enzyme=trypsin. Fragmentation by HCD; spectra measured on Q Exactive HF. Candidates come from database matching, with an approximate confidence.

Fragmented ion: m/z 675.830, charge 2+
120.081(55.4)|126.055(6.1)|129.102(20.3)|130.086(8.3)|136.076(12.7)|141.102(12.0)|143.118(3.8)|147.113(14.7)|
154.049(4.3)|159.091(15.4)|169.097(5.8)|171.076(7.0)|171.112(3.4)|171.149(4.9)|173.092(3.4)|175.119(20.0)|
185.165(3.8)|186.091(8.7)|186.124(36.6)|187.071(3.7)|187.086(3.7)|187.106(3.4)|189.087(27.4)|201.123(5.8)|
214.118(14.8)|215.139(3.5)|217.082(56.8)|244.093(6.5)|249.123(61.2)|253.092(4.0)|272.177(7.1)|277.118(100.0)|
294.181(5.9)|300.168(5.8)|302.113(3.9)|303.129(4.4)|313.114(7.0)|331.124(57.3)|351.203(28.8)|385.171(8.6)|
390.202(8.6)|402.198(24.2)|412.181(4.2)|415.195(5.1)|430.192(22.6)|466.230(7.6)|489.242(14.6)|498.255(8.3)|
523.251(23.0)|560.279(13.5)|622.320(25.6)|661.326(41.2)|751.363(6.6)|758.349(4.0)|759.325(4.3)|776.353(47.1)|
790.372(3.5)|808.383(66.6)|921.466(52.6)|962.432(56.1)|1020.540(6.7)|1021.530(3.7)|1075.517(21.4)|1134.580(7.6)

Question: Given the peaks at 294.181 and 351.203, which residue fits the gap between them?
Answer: Difference 57.022, in line with glycine (G) (residue mass 57.021).

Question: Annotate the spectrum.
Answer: 147.113 -> y_1 +K; 294.181 -> y_2 +F; 351.203 -> y_3 +G; 466.230 -> y_4 +D; 523.251 -> y_5 +G; 622.320 -> y_6 +V; 751.363 -> y_7 +E; 808.383 -> y_8 +G; 921.466 -> y_9 +L; 1020.540 -> y_10 +V; 1134.580 -> y_11 +N; 217.082 -> b_2 +SE; 331.124 -> b_3 +N; 430.192 -> b_4 +V; 129.102 -> y_1-H2O; 130.086 -> y_1-NH3; 790.372 -> y_8-H2O; 313.114 -> b_3-H2O; 412.181 -> b_4-H2O; 189.087 -> a_2; 303.129 -> a_3; 402.198 -> a_4; 143.118 -> internal LG-CO; 171.112 -> internal LG; 186.124 -> internal NV-CO; 187.071 -> internal GE; 214.118 -> internal NV; 244.093 -> internal EN; 120.081 -> immonium F

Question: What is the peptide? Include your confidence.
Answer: SENVLGEVGDGFK
Conf.: 99%

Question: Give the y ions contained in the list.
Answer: y1, y2, y3, y4, y5, y6, y7, y8, y9, y10 and y11.